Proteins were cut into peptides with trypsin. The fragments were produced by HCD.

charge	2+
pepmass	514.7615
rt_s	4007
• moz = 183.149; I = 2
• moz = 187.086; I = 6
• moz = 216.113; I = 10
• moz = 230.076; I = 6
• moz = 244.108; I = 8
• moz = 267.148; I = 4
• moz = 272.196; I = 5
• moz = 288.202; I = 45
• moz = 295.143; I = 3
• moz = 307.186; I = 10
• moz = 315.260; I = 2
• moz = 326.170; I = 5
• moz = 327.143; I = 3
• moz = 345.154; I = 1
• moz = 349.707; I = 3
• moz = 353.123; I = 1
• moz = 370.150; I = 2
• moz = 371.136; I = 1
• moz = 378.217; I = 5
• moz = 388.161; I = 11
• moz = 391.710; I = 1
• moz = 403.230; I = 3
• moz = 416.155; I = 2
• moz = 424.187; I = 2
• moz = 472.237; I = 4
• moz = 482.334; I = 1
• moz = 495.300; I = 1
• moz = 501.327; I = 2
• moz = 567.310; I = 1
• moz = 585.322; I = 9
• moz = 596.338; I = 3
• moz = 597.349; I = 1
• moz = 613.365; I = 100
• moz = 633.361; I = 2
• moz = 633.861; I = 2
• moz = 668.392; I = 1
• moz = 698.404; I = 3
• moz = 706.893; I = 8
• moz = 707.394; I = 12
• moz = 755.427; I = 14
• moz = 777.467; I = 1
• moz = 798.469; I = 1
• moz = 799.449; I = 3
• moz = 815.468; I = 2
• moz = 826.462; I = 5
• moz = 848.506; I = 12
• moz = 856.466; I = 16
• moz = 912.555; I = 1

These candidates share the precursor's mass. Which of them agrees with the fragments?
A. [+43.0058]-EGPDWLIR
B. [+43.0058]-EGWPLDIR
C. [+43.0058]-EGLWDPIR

B, which is [+43.0058]-EGWPLDIR.

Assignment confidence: 0.98
Fragment ions: y5 (613.37), y2 (288.20), y7 (856.47), a3 (388.16), internal GW-CO (216.11), y5 2+ (307.19), internal GW (244.11), b2 (230.08), internal PLD (326.17), y3 (403.23), y6 (799.45), y5-NH3 (596.34), b3 (416.16), y6-NH3 2+ (391.71)